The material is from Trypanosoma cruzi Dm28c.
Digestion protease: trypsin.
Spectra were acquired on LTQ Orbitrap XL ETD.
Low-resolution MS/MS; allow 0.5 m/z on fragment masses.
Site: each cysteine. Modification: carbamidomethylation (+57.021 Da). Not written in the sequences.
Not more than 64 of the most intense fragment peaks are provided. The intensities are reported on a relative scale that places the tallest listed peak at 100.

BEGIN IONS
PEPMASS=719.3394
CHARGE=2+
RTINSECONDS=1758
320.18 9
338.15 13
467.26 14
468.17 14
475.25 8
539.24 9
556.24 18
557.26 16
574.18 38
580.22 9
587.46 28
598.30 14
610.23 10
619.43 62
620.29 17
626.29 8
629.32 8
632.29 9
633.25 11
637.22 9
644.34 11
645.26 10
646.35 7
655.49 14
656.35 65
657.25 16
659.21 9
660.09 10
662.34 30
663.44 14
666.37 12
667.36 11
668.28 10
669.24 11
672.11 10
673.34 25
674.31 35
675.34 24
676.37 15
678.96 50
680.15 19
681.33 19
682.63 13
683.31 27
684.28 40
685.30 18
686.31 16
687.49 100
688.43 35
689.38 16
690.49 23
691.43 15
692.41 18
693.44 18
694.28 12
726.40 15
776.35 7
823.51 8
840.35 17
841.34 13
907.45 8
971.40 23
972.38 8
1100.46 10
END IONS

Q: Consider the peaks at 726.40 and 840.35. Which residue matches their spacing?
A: Taking the difference yields 113.95, in agreement with asparagine (N), residue mass 114.04.

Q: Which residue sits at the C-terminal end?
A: Arginine (R).

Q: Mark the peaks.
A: y5 (629.32) | y6 (726.40) | y7 (840.35) | y8 (971.40) | y9 (1100.46) | y10++ (619.43) | b3 (338.15) | b4 (467.26) | b5 (598.30) | y7-NH3 (823.51) | b3-H2O (320.18) | b5-H2O (580.22) | y8 isotope (972.38)

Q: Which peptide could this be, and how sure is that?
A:
- SLHEMNPM(+15.99)LGHR | 0.99

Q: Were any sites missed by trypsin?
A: Zero missed sites.